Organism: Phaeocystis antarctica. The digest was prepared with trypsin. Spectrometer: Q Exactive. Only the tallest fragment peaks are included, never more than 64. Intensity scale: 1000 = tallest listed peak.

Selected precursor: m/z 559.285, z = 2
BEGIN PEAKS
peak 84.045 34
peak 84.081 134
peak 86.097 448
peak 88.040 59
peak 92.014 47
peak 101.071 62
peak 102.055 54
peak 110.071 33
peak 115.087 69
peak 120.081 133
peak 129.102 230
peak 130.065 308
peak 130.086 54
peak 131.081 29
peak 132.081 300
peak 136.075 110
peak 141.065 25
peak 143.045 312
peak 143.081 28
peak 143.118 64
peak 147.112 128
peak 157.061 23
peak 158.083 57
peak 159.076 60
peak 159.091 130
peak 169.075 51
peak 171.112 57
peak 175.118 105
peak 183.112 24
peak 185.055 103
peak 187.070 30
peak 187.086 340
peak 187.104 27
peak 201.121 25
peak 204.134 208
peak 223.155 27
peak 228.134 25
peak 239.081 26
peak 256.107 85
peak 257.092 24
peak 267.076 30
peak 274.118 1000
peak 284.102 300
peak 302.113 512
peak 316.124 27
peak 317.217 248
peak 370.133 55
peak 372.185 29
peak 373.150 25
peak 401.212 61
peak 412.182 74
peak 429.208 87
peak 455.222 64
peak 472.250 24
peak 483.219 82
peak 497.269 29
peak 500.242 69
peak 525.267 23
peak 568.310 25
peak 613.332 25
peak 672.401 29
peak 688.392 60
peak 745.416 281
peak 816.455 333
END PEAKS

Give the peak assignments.
147.112: y1 +K
204.134: y2 +G
317.217: y3 +L
688.392: y7
745.416: y8 +G
816.455: y9 +A
302.113: b2 +DW
373.150: b3 +A
129.102: y1-H2O
130.086: y1-NH3
284.102: b2-H2O
88.040: a1
274.118: a2
143.118: internal LG-CO
171.112: internal LG
228.134: internal NI
316.124: internal GGSN
372.185: internal GSNI
84.081: imm(K-NH3)
86.097: imm(L/I)
159.091: imm(W)

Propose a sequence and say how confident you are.
DWAGGSNILGK (very strong, 99%)

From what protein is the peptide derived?
Mitochondrial outer membrane protein porin (PANT1444_LOCUS14266, A0A7S0HNL0), residues 36 to 46.

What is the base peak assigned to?
The ion a2 gives the peak at m/z 274.118; it corresponds to the first 2 residues (DW), charge 1+, minus CO.